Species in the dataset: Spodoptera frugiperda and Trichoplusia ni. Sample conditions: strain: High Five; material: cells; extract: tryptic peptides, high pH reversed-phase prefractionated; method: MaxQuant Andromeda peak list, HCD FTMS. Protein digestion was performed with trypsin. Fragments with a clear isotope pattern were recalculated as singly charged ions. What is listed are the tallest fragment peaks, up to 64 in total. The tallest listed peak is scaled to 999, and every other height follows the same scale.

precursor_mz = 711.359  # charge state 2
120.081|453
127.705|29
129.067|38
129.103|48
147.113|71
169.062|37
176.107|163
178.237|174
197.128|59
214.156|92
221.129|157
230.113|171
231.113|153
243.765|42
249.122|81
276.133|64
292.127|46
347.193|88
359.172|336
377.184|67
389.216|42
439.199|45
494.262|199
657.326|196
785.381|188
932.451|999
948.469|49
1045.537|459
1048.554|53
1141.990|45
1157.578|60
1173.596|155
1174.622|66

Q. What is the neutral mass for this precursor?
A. 1420.703 Da, the result of (m/z minus 1.00728) times 2.

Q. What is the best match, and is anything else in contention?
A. FTQIFQYFAEK, 99%

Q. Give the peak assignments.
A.
y7 932.451
y8 1045.537
F immonium 120.081
b3-H2O 359.172
y4 494.262
y5 657.326
y6 785.381
int TQ 230.113
a2 221.129
y9 1173.596
b2-H2O 231.113
y3 347.193
b2 249.122
y1 147.113
b3 377.184
int FQ 276.133
y1-H2O 129.103
int FQY 439.199
int QIF 389.216